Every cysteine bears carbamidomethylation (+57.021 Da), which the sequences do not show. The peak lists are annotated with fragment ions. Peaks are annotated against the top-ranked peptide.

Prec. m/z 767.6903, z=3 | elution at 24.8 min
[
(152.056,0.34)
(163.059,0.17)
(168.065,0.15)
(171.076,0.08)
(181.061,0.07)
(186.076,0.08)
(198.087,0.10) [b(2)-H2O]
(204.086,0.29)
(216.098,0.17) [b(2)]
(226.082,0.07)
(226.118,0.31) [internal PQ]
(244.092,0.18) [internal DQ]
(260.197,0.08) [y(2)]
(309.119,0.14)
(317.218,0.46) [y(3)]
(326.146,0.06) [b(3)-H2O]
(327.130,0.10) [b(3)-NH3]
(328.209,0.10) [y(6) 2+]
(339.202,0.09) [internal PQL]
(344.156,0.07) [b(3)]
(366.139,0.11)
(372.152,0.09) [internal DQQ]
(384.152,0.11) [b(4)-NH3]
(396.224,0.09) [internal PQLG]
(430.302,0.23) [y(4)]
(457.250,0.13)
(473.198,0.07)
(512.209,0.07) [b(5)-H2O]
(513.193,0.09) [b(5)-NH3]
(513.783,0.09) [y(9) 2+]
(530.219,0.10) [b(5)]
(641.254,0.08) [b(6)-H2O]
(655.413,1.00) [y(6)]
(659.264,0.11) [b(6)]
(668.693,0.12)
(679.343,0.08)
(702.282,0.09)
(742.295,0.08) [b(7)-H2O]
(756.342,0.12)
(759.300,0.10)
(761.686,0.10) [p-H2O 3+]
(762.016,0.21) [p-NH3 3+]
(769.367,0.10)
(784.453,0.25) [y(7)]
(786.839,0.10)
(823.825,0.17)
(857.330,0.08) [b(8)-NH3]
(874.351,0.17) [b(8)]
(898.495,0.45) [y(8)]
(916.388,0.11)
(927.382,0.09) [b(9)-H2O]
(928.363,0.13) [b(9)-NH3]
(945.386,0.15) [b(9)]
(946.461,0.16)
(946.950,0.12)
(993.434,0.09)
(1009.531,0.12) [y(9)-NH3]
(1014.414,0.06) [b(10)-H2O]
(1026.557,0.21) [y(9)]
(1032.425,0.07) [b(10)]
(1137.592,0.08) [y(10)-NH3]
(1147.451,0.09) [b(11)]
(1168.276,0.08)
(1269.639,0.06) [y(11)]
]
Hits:
1. QSQGEETNASDQQNEPQLGLK [secure]
PTMs: none; Chemical formula: C92H149N29O40; Precursor mass error: -1.1 ppm; Termini: one end was not made by the enzyme

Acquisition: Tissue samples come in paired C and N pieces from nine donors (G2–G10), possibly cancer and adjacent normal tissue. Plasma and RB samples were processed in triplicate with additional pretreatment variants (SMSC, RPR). Protein digestion was performed with trypsin. Acquired with HCD fragmentation.